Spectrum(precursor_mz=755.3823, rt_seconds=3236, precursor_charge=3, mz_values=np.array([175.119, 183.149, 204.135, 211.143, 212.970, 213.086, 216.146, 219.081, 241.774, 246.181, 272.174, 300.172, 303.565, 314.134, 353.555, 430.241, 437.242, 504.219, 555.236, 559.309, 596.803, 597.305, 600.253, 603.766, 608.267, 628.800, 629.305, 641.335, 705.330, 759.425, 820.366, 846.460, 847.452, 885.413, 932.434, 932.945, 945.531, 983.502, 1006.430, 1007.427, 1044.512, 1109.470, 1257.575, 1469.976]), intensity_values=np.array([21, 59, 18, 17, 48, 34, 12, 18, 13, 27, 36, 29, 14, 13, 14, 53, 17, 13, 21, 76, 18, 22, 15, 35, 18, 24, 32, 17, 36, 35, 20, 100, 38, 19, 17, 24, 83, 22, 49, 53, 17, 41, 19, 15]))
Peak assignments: 246.181 -> y2 | 559.309 -> y5 | 759.425 -> y7 | 846.460 -> y8 | 945.531 -> y9 | 300.172 -> b2 | 1109.470 -> b9 | 555.236 -> b9 2+ | 603.766 -> b10 2+ | 272.174 -> a2 | 314.134 -> int PTD
Candidates, best first:
- LWM[Oxidation]ASM[Oxidation]KNDPIVSSLPTDVK	0.90
Calculated mass: 2263.1228 Da | Precursor mass error: +1.0 ppm | Share of listed intensity explained: 38% | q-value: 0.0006 | Protein's organism: Bos taurus | Precursor neutral mass: 2263.125 Da

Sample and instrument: Sample from Bos taurus. The sample: strain: German Holstein; material: kidney cortex and medulla; medium: total mixed ration, 15% crude protein. Peptides were generated by digestion with trypsin. The instrument in this experiment was Q Exactive HF.